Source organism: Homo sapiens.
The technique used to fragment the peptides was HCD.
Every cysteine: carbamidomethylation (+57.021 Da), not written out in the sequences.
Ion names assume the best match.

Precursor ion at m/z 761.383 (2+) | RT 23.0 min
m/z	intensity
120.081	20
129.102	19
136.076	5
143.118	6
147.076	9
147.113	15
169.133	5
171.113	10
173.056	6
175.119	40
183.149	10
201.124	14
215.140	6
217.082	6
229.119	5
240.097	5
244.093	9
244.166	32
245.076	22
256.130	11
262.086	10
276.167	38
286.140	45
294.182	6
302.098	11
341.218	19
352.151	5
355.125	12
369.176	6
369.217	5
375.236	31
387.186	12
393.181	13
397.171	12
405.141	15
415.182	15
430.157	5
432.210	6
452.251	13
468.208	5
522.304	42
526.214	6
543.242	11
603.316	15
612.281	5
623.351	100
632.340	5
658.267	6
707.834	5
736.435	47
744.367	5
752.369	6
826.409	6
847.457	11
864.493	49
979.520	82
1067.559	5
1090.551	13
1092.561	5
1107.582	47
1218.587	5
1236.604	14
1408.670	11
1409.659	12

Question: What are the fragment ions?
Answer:
m/z 175.119: y1
m/z 276.167: y2
m/z 375.236: y3
m/z 522.304: y4
m/z 623.351: y5
m/z 736.435: y6
m/z 864.493: y7
m/z 979.520: y8
m/z 1107.582: y9
m/z 1408.670: y12
m/z 171.113: b2
m/z 286.140: b3
m/z 415.182: b4
m/z 543.242: b5
m/z 658.267: b6
m/z 1090.551: y9-NH3
m/z 397.171: b4-H2O
m/z 526.214: b5-NH3
m/z 143.118: a2
m/z 387.186: a4
m/z 752.369: p-H2O++
m/z 173.056: internal GD
m/z 201.124: internal VT
m/z 215.140: internal IT
m/z 217.082: internal DE-CO
m/z 244.093: internal QD
m/z 245.076: internal DE
m/z 302.098: internal GDE
m/z 430.157: internal GDEQ
m/z 120.081: F immonium

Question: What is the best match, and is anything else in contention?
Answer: LGDEQDQITFVTR (99%)

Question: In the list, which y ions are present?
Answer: y1, y2, y3, y4, y5, y6, y7, y8, y9 and y12.

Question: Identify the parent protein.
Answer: E3 ubiquitin-protein ligase HUWE1 (HUWE1, Q7Z6Z7), residues 419 to 431.

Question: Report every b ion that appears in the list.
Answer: b2, b3, b4, b5 and b6.